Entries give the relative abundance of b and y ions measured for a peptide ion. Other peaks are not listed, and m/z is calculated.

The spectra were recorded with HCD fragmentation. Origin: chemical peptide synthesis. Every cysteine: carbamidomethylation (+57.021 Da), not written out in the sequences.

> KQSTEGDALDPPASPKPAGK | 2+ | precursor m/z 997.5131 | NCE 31
<pre>
257.161=20 b2
344.193=20 b3
372.224=210 y4
574.283=20 b5
597.372=90 y6
684.404=60 y7
746.332=70 b7
817.369=30 b8
852.494=30 y9
930.453=50 b9
949.547=999 y10
1045.480=659 b10
1177.658=30 y12
1248.695=40 y13
1310.622=30 b13
1397.654=40 b14
1622.802=30 b16
</pre>

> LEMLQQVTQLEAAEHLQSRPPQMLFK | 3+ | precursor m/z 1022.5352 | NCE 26
<pre>
147.113=50 y1
243.134=549 b2
374.174=400 b3
487.258=150 b4
615.317=100 b5
741.406=100 y12^2
743.376=50 b6
842.444=100 b7
860.470=200 y7
876.964=150 y15^2
941.486=150 y16^2
998.028=200 y17^2
1062.057=200 y18^2
1103.568=100 b19^2
1112.581=999 y19^2
1162.115=549 y20^2
1226.144=599 y21^2
1231.662=50 y10
1290.174=400 y22^2
1344.746=50 y11
1346.716=100 y23^2
1481.805=50 y12
</pre>

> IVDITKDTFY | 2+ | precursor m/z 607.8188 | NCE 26
<pre>
182.081=420 y1
213.160=689 b2
328.187=390 b3
329.150=90 y2
441.271=50 b4
443.748=20 b8^2
517.282=10 b9^2
542.318=30 b5
551.277=20 y9^2
673.319=110 y5
774.367=310 y6
785.440=20 b7
886.488=120 b8
887.451=160 y7
1002.478=999 y8
1033.556=130 b9
1101.546=140 y9
</pre>

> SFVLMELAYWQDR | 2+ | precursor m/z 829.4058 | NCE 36
<pre>
175.119=379 y1
235.108=999 b2
334.176=620 b3
418.204=166 y3
604.284=272 y4
767.347=348 y5
838.384=500 y6
951.468=318 y7
1080.511=424 y8
1211.551=439 y9
1324.635=212 y10
</pre>